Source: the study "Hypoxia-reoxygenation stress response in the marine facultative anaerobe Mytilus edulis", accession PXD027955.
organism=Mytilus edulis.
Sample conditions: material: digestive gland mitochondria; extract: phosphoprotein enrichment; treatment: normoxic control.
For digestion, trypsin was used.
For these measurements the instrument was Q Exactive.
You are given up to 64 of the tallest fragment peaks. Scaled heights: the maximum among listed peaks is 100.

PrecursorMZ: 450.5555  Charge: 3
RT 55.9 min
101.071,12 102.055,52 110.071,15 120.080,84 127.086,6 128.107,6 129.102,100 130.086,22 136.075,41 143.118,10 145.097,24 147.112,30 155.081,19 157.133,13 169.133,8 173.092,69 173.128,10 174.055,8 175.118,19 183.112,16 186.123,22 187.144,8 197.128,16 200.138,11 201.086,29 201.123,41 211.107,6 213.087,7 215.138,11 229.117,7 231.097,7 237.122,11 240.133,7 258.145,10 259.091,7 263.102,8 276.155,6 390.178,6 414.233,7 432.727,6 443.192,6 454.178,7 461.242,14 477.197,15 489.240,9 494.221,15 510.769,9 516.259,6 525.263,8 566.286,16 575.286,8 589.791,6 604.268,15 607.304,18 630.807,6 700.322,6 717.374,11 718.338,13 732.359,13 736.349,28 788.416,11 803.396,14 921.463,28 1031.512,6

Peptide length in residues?
Residues: 11.

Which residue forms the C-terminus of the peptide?
Lysine, symbol K.

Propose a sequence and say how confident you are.
AEEVGKELW[+31.9898]EK
How sure: probable, 90%

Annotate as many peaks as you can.
147.112 (y1), 276.155 (y2), 494.221 (y3), 607.304 (y4), 736.349 (y5), 432.727 (y6^2), 921.463 (y7), 461.242 (y7^2), 510.769 (y8^2), 575.286 (y9^2), 201.086 (b2), 129.102 (y1-H2O), 130.086 (y1-NH3), 258.145 (y2-H2O), 477.197 (y3-NH3), 718.338 (y5-H2O), 566.286 (y9-H2O^2), 630.807 (y10-H2O^2), 173.092 (a2), 414.233 (int. EVGK), 102.055 (immonium E)

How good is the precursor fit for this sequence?
That is an error of -4.7 ppm, since the calculated m/z is 450.5576.